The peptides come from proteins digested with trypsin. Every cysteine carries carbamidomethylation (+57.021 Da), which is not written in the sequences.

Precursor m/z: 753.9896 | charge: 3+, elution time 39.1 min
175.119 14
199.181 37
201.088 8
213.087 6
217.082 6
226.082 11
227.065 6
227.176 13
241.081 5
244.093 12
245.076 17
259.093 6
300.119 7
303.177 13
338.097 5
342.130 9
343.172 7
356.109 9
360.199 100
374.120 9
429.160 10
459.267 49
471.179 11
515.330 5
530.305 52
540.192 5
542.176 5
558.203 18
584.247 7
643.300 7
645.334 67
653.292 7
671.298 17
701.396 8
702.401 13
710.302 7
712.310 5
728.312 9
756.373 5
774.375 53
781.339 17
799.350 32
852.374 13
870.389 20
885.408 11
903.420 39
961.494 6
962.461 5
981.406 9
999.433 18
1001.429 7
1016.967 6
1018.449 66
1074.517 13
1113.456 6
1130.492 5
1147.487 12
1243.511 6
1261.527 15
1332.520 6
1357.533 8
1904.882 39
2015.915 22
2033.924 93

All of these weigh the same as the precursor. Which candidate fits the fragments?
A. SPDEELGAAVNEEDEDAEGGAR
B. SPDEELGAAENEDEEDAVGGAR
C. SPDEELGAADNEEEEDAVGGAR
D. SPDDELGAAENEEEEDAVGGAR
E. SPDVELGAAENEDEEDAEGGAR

Answer: B, SPDEELGAAENEDEEDAVGGAR. Compare the matched b and y ions: 10 for A, 21 for B, 16 for C, 10 for D and 4 for E.

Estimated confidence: 99%
Matched peaks:
- y1, 175.119
- y3, 303.177
- y4, 360.199
- y5, 459.267
- y6, 530.305
- y7, 645.334
- y8, 774.375
- y9, 903.420
- y10, 1018.449
- y11, 1147.487
- y12, 1261.527
- b3, 300.119
- b4, 429.160
- b5, 558.203
- b6, 671.298
- b7, 728.312
- b8, 799.350
- b9, 870.389
- b10, 999.433
- b11, 1113.456
- b13, 1357.533
- y4-NH3, 343.172
- y8-H2O, 756.373
- y9-H2O, 885.408
- y10-NH3, 1001.429
- y12-H2O, 1243.511
- b5-H2O, 540.192
- b7-H2O, 710.302
- b8-H2O, 781.339
- b9-H2O, 852.374
- b10-H2O, 981.406
- int AE, 201.088
- int PD, 213.087
- int DE-CO, 217.082
- int EN-H2O, 226.082
- int DE-H2O, 227.065
- int EE-H2O, 241.081
- int EN, 244.093
- int DE, 245.076
- int EE, 259.093
- int PDE, 342.130
- int DEE-H2O, 356.109
- int DEE, 374.120